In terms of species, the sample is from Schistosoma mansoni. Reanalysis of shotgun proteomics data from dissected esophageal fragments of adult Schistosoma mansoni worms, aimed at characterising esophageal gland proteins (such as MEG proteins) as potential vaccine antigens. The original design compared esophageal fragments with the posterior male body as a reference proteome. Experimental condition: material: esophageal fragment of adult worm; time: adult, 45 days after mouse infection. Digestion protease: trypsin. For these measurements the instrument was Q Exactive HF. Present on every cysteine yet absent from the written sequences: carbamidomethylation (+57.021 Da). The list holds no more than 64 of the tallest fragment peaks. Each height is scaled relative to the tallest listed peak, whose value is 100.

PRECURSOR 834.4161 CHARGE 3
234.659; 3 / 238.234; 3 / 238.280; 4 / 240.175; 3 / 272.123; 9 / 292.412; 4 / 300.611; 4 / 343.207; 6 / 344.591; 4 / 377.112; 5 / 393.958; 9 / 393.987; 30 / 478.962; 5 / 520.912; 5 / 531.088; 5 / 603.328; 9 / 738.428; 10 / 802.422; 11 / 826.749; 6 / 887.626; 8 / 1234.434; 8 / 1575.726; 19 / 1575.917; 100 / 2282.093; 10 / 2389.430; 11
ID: GVDLDQLLDM(ox)NLDQIAQLM(ox)PAR (about even)
Measured neutral mass: 2500.226 Da
Assignments: y7 at 802.422, y7-CH4SO at 738.428, b3 at 272.123, y5 at 603.328, y3 at 343.207